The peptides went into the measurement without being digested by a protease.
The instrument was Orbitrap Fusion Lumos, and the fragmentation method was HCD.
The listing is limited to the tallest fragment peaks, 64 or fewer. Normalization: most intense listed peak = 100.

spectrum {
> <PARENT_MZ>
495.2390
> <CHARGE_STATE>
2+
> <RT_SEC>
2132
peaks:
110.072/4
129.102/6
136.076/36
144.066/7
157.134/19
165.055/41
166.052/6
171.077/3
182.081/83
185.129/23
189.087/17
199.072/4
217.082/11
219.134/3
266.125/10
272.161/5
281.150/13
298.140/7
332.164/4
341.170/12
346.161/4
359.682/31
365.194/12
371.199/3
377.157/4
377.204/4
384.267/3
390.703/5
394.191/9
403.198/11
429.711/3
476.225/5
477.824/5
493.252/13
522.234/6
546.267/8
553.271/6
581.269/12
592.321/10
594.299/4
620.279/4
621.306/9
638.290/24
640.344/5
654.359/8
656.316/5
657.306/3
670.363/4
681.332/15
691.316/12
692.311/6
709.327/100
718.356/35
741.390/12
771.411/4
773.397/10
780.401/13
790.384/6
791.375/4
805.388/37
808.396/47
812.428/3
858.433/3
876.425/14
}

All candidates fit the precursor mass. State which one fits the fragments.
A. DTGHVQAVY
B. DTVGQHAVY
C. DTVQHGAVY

C
Series b and y, matched ions: 7 for A, 7 for B and 9 for C.

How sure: confident
Fragment assignments: 110.07 immonium H, 136.08 immonium Y, 182.08 y1, 189.09 a2, 199.07 b2-H2O, 217.08 b2, 266.13 internal QH, 281.15 y2, 298.14 b3-H2O, 346.16 b7-H2O(2+), 365.19 internal VQH, 546.27 y5, 553.27 a5, 581.27 b5, 620.28 b6-H2O, 638.29 b6, 657.31 y6-NH3, 681.33 a7, 691.32 b7-H2O, 709.33 b7, 773.40 y7, 780.40 a8, 790.38 b8-H2O, 791.38 b8-NH3, 808.40 b8